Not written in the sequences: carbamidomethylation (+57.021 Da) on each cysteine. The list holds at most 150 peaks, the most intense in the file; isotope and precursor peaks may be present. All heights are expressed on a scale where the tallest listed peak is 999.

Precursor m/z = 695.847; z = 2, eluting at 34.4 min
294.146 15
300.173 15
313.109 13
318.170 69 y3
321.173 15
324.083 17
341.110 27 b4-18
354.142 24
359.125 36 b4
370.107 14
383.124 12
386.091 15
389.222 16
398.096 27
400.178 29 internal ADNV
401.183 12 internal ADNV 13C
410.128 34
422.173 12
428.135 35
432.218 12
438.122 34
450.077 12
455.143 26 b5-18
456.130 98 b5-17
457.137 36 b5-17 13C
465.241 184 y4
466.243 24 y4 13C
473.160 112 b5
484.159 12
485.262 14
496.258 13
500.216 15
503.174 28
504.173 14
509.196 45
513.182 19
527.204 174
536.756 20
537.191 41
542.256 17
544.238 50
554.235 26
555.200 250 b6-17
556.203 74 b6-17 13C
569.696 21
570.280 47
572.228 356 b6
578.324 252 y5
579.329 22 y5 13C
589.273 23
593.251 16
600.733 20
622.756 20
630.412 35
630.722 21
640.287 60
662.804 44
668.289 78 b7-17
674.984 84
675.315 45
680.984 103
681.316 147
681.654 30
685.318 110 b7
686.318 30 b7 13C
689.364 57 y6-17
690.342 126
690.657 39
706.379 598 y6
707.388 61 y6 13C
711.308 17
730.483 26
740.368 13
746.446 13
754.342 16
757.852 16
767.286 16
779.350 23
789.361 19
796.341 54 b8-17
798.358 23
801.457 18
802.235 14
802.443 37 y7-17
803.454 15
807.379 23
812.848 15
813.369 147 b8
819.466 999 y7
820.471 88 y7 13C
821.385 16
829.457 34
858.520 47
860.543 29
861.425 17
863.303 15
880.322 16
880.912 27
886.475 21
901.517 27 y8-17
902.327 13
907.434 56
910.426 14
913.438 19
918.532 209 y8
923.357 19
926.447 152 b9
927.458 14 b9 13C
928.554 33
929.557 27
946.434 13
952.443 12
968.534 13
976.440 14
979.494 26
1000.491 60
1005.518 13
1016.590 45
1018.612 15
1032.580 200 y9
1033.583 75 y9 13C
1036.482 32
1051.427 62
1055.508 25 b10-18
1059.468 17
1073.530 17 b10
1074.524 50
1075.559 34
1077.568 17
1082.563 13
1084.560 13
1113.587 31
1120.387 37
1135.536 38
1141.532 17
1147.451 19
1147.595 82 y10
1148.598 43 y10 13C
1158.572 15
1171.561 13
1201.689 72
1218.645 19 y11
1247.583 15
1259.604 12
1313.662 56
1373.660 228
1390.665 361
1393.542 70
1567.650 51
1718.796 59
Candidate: DGADNVIQIFNGK
Probability correct: 0.99
Formula: C60H95N17O21
Monoisotopic mass: 1389.6888 Da
Share of listed intensity explained: 55%
Cleavages seen: 9 of 12
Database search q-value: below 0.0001

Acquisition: Sample origin: Periconia digitata. Sample conditions: strain: Y3 (CNCM I-4278); material: mycelium. Proteins were cut into peptides with trypsin. The data come from timsTOF Pro.